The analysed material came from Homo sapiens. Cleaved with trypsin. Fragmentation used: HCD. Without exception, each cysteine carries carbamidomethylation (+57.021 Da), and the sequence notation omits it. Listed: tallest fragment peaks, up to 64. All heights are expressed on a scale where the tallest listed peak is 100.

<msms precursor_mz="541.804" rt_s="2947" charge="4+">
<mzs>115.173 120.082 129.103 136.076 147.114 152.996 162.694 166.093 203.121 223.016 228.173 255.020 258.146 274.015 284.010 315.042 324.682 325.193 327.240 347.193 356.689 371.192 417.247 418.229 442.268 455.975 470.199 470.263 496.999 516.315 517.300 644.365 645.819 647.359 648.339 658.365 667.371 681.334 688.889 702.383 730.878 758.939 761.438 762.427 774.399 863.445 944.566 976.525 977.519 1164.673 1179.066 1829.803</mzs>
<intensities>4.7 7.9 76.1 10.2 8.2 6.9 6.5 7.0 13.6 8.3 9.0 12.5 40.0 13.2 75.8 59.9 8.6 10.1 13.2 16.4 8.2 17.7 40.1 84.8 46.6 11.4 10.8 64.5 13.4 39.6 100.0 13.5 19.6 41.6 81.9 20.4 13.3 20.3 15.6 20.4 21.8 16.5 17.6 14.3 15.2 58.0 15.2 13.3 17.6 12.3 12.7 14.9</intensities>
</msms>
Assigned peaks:
y1 147.114
y3 347.193
y4 418.229
y5 517.300
y6 648.339
b2 228.173
b3 327.240
b4 442.268
b13^2 702.383
b14^2 758.939
y1-H2O 129.103
y2-H2O 258.146
b12-NH3^2 658.365
int VAAQ(deam) 371.192
imm. F 120.082
Matches: {"VKVDVPNKFGFTALMVAAQ(deam)K": 0.90}
PTMs: deamidation on Q19; Intensity explained: 42%; Neutral mass: 2163.187 Da